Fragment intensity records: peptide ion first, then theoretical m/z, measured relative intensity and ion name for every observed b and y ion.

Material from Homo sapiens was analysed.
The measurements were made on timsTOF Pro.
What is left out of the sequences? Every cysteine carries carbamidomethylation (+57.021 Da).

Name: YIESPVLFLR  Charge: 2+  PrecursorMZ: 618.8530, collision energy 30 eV
277.155(100) <b2>,
406.197(89) <b3>,
493.229(32) <b4>,
548.355(28) <y4>,
590.282(67) <b5>,
647.424(71) <y5>,
744.477(25) <y6>,
831.509(26) <y7>,
960.551(68) <y8>,
1073.635(56) <y9>

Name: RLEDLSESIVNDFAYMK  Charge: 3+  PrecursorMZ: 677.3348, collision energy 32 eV
147.113(41) <y1>,
314.177(64) <b5++>,
399.235(42) <b3>,
422.214(28) <b7++>,
441.217(47) <y3>,
465.730(62) <b8++>,
512.254(18) <y4>,
514.262(65) <b4>,
571.806(57) <b10++>,
627.346(43) <b5>,
659.322(38) <y5>,
714.378(34) <b6>,
774.349(32) <y6>,
843.421(39) <b7>,
888.392(78) <y7>,
930.453(55) <b8>,
987.460(100) <y8>,
1043.537(63) <b9>,
1100.544(20) <y9>,
1142.605(18) <b10>,
1187.577(41) <y10>,
1403.651(20) <y12>,
1589.781(35) <b14>

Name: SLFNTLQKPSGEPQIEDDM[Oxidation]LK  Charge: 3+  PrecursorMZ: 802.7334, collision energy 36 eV
348.192(45) <b3>,
801.888(61) <y14++>,
972.983(62) <y17++>,
1030.004(54) <y18++>,
1103.538(47) <y19++>,
1104.524(100) <y9>

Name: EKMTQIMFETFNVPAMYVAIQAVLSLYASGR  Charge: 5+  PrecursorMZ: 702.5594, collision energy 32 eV
390.210(55) <y4>,
505.246(97) <b8++>,
553.273(31) <y5>,
753.389(78) <y7>,
866.473(100) <y8>,
955.514(43) <y18++>,
965.541(37) <y9>,
1164.637(34) <y11>,
1239.575(31) <b10>,
1348.758(51) <y13>

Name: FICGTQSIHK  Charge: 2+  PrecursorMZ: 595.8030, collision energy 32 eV
484.288(30) <y4>,
713.394(40) <y6>,
770.416(32) <y7>,
930.446(100) <y8>,
1044.493(14) <b9>

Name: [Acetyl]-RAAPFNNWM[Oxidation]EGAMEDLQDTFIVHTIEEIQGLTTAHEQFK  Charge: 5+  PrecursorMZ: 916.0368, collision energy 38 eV
481.241(46) <y8++>,
551.282(70) <y4>,
566.293(100) <y10++>,
573.761(38) <b9++>,
630.323(61) <y11++>,
638.282(43) <b10++>,
686.865(38) <y12++>,
688.341(36) <y5>,
751.386(37) <y13++>,
860.426(49) <y7>,
961.474(29) <y8>,
1131.579(54) <y10>

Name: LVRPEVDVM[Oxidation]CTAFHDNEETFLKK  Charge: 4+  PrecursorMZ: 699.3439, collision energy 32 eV
369.261(78) <b3>,
388.292(34) <y3>,
405.229(65) <b7++>,
454.764(66) <b8++>,
528.281(62) <b9++>,
535.360(52) <y4>,
595.356(100) <b5>,
636.408(38) <y5>,
694.425(36) <b6>,
704.349(10) <y11++>,
790.391(55) <y13++>,
809.452(42) <b7>,
908.520(46) <b8>,
943.924(21) <y15++>,
1123.563(25) <y9>,
1204.038(57) <b20++>

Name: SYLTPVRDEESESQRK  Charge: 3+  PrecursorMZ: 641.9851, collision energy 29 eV
251.103(79) <b2>,
364.187(52) <b3>,
367.693(100) <y6++>,
431.272(40) <y3>,
465.234(11) <b4>,
518.305(49) <y4>,
562.287(55) <b5>,
647.347(58) <y5>,
681.834(70) <y11++>,
730.360(66) <y12++>,
734.379(37) <y6>,
780.884(40) <y13++>,
837.426(55) <y14++>

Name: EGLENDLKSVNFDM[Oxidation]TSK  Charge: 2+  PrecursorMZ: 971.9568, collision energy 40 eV
300.155(75) <b3>,
543.241(58) <b5>,
597.255(100) <y5>,
658.268(84) <b6>,
771.352(84) <b7>,
899.447(76) <b8>,
1172.562(69) <y10>,
1199.590(58) <b11>,
1285.646(49) <y11>,
1400.673(66) <y12>

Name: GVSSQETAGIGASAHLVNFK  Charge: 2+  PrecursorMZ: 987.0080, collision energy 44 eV
408.224(53) <y3>,
459.220(50) <b5>,
507.293(94) <y4>,
588.262(38) <b6>,
620.377(12) <y5>,
689.310(59) <b7>,
757.436(10) <y6>,
760.347(45) <b8>,
817.369(26) <b9>,
828.473(21) <y7>,
915.505(27) <y8>,
930.453(55) <b10>,
986.542(30) <y9>,
987.474(24) <b11>,
1043.563(100) <y10>,
1156.647(41) <y11>,
1213.669(44) <y12>,
1216.580(30) <b14>,
1284.706(36) <y13>,
1353.639(56) <b15>,
1385.754(13) <y14>,
1466.723(26) <b16>,
1514.796(56) <y15>,
1565.792(21) <b17>,
1642.855(10) <y16>

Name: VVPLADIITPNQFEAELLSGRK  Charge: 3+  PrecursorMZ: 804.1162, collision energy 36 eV
296.197(33) <b3>,
360.235(55) <y3>,
401.743(98) <y7++>,
447.267(25) <y4>,
560.352(33) <y5>,
639.346(47) <y11++>,
673.436(48) <y6>,
744.894(100) <y13++>,
795.418(51) <y14++>,
802.478(52) <y7>,
851.960(45) <y15++>,
873.515(10) <y8>,
908.502(24) <y16++>,
966.015(30) <y17++>,
1001.534(40) <y18++>,
1002.558(11) <y9>,
1058.076(38) <y19++>,
1106.602(48) <y20++>,
1149.626(25) <y10>,
1277.685(24) <y11>,
1391.728(12) <y12>,
1589.828(51) <y14>

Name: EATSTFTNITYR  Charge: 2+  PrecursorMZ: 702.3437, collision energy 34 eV
302.135(34) <b3>,
338.182(36) <y2>,
439.230(83) <y3>,
490.214(31) <b5>,
552.314(34) <y4>,
637.283(31) <b6>,
666.357(100) <y5>,
738.330(30) <b7>,
767.405(39) <y6>,
914.473(74) <y7>,
1015.521(61) <y8>,
1066.505(7) <b10>,
1102.553(37) <y9>,
1203.600(38) <y10>,
1274.638(7) <y11>

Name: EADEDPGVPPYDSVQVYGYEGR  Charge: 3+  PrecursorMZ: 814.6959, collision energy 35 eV
316.114(36) <b3>,
657.236(50) <b6>,
714.258(46) <b7>,
815.381(58) <y14++>,
941.952(100) <y17++>,
999.466(64) <y18++>,
1007.432(77) <b10>,
1063.987(71) <y19++>,
1070.526(38) <y9>

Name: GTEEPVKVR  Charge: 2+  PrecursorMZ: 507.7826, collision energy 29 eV
274.187(19) <y2>,
288.119(20) <b3>,
402.282(6) <y3>,
417.162(19) <b4>,
501.351(10) <y4>,
598.404(100) <y5>,
613.283(8) <b6>,
727.446(27) <y6>,
856.489(22) <y7>